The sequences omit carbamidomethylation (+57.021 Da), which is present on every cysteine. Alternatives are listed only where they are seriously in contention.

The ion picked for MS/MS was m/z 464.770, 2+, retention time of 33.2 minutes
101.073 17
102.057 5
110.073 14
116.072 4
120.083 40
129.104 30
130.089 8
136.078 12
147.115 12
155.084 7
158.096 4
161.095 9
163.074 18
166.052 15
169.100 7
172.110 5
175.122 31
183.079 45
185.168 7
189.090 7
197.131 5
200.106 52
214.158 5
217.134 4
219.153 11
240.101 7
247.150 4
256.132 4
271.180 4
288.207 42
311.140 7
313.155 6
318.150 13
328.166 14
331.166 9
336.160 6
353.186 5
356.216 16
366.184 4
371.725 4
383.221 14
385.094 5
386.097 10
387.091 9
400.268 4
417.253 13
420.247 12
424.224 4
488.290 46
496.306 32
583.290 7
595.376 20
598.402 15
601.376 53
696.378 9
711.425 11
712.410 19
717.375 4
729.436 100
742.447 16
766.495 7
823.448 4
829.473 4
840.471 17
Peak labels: 175.12 y1; 288.21 y2; 417.25 y3; 488.29 y4; 601.38 y5; 729.44 y6; 200.11 b2; 328.17 b3; 158.10 y1-NH3; 271.18 y2-NH3; 711.43 y6-H2O; 712.41 y6-NH3; 356.22 y6-H2O++; 840.47 y7-NH3; 420.25 y7-H2O++; 183.08 b2-NH3; 311.14 b3-NH3; 424.22 b4-NH3; 172.11 a2; 101.07 imm. Q; 102.06 imm. E
Interpretation: AQQLAEIR (prob. 99%)
Mods: none; Chemical formula: C39H69N13O13; Backbone bonds with an ion: 6 of 7; Source protein: Peptide chain release factor 2 (prfB, A0A291BYI4); Protein positions: 296-303; Order taken from the database: A1-Q2
Likely interfering peptide: TSFVIAHR, 2+, precursor 465.77. Ions: 189.09 b2; 336.16 b3; 383.22 y3; 496.31 y4; 595.38 y5; 742.45 y6

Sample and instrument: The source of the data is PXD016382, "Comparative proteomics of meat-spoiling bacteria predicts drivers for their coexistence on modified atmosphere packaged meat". Experimental condition: material: bacterial cells; medium: meat simulation medium; time: exponential growth phase. Protein cleavage by trypsin. Instrument and fragmentation method: Q Exactive HF-X, HCD.